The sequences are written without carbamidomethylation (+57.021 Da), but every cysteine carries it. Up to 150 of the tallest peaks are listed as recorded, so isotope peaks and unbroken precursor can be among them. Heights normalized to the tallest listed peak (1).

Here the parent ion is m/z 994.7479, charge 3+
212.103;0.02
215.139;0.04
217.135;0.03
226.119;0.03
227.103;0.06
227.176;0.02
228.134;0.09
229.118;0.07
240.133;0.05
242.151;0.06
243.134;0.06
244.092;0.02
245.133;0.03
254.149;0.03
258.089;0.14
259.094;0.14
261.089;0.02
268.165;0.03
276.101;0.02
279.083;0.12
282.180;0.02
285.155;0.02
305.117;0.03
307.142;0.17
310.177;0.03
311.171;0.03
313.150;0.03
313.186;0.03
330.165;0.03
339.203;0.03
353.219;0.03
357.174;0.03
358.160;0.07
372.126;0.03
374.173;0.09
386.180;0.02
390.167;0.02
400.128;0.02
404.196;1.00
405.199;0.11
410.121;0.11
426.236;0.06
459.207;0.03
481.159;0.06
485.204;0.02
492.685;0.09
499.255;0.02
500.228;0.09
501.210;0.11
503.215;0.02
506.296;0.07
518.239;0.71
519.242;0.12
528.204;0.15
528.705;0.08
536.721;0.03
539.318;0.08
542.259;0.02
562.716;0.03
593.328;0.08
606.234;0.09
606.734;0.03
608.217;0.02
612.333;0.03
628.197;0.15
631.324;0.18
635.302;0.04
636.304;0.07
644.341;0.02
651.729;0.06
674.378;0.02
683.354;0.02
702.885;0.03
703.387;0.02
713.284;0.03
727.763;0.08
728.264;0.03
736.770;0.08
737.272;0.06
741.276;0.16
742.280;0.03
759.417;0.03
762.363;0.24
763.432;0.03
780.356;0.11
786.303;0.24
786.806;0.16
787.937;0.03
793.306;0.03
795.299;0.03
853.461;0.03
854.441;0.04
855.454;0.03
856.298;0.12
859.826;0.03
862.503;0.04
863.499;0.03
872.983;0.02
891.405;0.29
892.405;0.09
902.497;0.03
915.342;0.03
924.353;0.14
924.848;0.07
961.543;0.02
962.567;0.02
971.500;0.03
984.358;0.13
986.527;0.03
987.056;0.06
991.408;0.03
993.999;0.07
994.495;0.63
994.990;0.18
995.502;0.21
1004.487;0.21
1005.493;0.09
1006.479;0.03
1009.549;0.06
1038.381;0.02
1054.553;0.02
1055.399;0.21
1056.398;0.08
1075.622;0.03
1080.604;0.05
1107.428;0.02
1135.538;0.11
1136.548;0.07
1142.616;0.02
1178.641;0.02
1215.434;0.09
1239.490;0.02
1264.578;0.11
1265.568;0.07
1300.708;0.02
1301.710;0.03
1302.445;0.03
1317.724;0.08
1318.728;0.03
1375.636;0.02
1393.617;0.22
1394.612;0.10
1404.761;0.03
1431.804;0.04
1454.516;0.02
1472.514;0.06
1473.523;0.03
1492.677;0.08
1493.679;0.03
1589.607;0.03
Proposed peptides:
- M[Oxidation]MMAM[Oxidation]IDQACSSTVEEMLEMLNPCK - 0.85
- MM[Oxidation]MAM[Oxidation]IDQACSSTVEEMLEMLNPCK - 0.15
The peaks do not settle the modification site.
Modifications: oxidation on M1 and oxidation on M5
Formula: C118H200N30O43S8
Matched intensity: 56%
Cleavages seen: 21 of 24
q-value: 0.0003
Organism: Psylliodes chrysocephalus
Measured neutral mass: 2981.222 Da
Order not fixed by the main ion series: M1-M2, S12-T13, C24-K25
Labelled peaks (best match):
307.142: y2
404.196: y3
518.239: y4
631.324: y5
762.363: y6
891.405: y7
1004.487: y8
1135.538: y9
1264.578: y10
1393.617: y11
1492.677: y12
279.083: b2
410.121: b3
481.159: b4
628.197: b5
741.276: b6
856.298: b7
984.358: b8
1055.399: b9
1215.434: b10
1302.445: b11
1589.607: b14
500.228: y4-H2O
501.210: y4-NH3
991.408: y17-NH3²⁺
1038.381: b9-NH3
1472.514: b13-H2O
713.284: a6
212.103: int NP
215.139: int LE-CO
217.135: int ML-CO
228.134: int LN
229.118: int ID
243.134: int LE
244.092: int DQ
245.133: int ML
258.089: int PC
259.094: int EE
261.089: int EM
330.165: int TVE
357.174: int IDQ
358.160: int VEE
374.173: int EML
459.207: int TVEE
503.215: int EEML
405.199: y3 iso1
519.242: y4 iso1
742.280: b6 iso1
892.405: y7 iso1
1005.493: y8 iso1
1056.398: b9 iso1
1136.548: y9 iso1
1394.612: y11 iso1
1473.523: b13-H2O iso1
1493.679: y12 iso1

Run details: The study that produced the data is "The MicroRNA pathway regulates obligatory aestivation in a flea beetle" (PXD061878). Organism: Psylliodes chrysocephalus. Conditions of this sample: material: whole body, adult females (pool of 4). Enzyme used for proteolysis: trypsin. Acquired on Q Exactive with HCD.